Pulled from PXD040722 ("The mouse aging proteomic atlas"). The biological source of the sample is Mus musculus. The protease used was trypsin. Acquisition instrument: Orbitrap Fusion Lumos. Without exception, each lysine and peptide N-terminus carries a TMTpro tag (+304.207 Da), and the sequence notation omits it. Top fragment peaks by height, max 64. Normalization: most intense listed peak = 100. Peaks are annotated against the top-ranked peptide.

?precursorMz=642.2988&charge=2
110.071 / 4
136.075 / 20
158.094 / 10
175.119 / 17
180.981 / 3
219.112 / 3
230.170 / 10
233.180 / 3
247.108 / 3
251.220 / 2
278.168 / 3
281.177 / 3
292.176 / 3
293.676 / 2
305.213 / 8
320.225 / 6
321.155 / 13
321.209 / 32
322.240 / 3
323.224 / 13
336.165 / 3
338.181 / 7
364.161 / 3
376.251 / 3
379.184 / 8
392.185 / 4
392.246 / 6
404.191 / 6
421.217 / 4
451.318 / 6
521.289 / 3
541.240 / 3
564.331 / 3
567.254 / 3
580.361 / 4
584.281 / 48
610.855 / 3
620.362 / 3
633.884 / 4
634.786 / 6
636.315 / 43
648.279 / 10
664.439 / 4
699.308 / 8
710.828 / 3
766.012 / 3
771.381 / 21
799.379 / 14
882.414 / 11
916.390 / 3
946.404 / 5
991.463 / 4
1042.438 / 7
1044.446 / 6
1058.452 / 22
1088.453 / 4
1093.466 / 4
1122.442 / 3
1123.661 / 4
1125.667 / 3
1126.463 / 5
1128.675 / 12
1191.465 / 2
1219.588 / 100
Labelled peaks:
y1+ +R: 175.119
y2+ +Y: 338.181
y4+ +YM[+15.9949]: 648.279
b1+ +S: 392.246
b2+ +E: 521.289
b3+ +D: 636.315
b4+ +Y: 799.379
b5+ +M[+15.9949]: 946.404
y1-NH3+: 158.094
y2-NH3+: 321.155
y3-CH4SO+: 421.217
y4-CH4SO+: 584.281
y5-CH4SO+: 699.308
b5-CH4SO+: 882.414
a4+: 771.381
Y immonium: 136.075
intact tag: 305.213
Ranking:
#1 SEDYM[+15.9949]YR	99%
Monoisotopic mass: 1282.5824 Da
Precursor error: +0.5 ppm
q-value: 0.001
Neutral mass: 1282.583 Da
Stretches of unproven order: none